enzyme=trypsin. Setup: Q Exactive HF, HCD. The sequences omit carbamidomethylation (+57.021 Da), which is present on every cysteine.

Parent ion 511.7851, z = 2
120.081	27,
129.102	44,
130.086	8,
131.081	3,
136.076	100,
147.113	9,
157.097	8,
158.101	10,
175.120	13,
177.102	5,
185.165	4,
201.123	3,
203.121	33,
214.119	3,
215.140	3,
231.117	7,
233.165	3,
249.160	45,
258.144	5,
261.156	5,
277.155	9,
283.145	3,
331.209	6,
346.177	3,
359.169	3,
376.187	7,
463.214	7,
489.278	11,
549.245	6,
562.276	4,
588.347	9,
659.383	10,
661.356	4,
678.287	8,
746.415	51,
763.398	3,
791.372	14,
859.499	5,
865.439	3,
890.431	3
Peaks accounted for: {"136.08": "imm. Y", "175.12": "y1", "201.12": "internal-LS", "249.16": "a2", "258.14": "internal-SAV", "277.16": "b2", "346.18": "b3-H2O", "359.17": "y3-NH3", "489.28": "y4", "588.35": "y5", "659.38": "y6", "746.42": "y7", "859.50": "y8"}
ID: YLSAVINSR, 0.99
Calculated monoisotopic mass: 1021.5556 Da
Precursor mass error: +0.0 ppm
Explained intensity: 53%
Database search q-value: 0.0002
Observed mass: 1021.556 Da
Order not fixed by the main ion series: I6-S8